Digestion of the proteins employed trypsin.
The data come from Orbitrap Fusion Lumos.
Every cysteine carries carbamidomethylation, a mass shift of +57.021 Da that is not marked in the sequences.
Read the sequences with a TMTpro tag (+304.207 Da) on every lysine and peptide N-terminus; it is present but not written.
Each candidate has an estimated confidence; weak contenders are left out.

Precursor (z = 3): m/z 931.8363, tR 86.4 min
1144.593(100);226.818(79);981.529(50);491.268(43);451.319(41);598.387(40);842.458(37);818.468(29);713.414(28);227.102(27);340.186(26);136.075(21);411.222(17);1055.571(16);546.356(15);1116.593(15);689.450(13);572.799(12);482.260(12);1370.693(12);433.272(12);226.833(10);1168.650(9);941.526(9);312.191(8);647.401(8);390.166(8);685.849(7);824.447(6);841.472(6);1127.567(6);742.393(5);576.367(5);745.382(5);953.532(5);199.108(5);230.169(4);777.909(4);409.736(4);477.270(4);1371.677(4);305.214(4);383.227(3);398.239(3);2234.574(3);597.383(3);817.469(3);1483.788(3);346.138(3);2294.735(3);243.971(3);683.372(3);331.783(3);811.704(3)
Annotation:
451.319: y1
598.387: y2
713.414: y3
842.458: y4
941.526: y5
1055.571: y6
1168.650: y7
433.272: b1
546.356: b2
647.401: b3
818.468: b5
981.529: b6
1144.593: b7
1370.693: b9
824.447: y4-H2O
1127.567: b7-NH3
953.532: a6
1116.593: a7
199.108: internal PE-CO
227.102: internal PE
340.186: internal PEL
390.166: internal YPE
398.239: internal ALNV
411.222: internal PELA
482.260: internal PELAA
136.075: Y immonium
305.214: cleaved tag
First choice: QITGNYYPELAALNVEN(deam)FK
P(correct): 0.99
Calculated monoisotopic mass: 2792.4882 Da | Precursor mass error: -0.4 ppm | Backbone bonds with an ion: 14 of 18 | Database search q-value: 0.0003 | Neutral mass: 2792.487 Da